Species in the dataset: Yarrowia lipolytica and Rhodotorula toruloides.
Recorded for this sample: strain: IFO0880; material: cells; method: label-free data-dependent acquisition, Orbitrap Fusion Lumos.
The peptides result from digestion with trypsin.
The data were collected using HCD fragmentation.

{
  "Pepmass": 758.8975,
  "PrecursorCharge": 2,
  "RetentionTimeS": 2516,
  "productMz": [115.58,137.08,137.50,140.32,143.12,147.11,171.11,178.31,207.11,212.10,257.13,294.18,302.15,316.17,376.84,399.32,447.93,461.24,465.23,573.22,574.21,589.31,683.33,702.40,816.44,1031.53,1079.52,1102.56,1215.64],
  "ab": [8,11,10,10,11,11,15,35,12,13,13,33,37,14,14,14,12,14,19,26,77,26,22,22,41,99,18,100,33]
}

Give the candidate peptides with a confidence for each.
AVMLASQNIQTGQR (prob. 99%)

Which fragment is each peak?
143.12 a2+
171.11 b2+
302.15 b3+
316.17 int. MLA
461.24 y4+
589.31 y5+
702.40 y6+
816.44 y7+
1031.53 y9+
1102.56 y10+
1215.64 y11+

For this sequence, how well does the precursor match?
The computed m/z is 758.8987; the error is therefore -1.5 ppm.

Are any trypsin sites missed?
Count: 0.